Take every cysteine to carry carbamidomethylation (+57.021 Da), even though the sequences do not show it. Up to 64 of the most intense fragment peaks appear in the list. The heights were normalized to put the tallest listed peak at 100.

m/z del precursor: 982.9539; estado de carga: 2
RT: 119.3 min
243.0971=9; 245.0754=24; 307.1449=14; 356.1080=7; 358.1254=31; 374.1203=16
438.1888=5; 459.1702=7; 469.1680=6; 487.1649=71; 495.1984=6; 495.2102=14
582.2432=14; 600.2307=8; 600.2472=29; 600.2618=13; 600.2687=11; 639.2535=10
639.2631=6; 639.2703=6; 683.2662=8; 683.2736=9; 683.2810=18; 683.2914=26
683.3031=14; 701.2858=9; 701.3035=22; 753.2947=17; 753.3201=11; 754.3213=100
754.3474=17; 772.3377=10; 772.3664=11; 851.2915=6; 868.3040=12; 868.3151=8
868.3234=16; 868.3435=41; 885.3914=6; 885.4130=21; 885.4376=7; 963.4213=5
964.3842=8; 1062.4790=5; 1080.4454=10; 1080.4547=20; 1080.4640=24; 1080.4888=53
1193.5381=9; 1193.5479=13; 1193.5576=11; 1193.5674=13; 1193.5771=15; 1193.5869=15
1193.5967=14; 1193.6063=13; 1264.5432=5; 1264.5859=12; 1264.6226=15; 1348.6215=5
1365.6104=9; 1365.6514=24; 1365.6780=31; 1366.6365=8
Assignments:
y2: 307.1449
y3: 438.1888
y4: 495.2102
y5: 582.2432
y6: 639.2631
y7: 753.2947
y8: 868.3234
y8-NH3: 851.2915
b13-H2O: 1365.6514
b13-NH3: 1366.6365
Sequence: [Acetyl]-EEDVVTALVVDNGSGMCK
Conf.: 60%
Could also be: [Acetyl]-EEDVVTAVLVDNGSGMCK (30%)
Measured neutral mass: 1963.893 Da

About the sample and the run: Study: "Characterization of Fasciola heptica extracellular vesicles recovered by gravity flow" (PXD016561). The analysed material came from Fasciola hepatica. The study characterises the protein cargo of extracellular vesicles released in vitro by adult Fasciola hepatica and isolated by a gravity flow dialysis method, comparing it with vesicles from differential centrifugation, and tests their immunomodulatory effects on murine dendritic cells. The deposited data are a shotgun proteomics identification of the gravity-flow vesicles. The sample: material: extracellular vesicles from excretory-secretory products; time: adult stage, 5 h culture; extract: gravity flow dialysis isolation. Enzyme used for proteolysis: trypsin.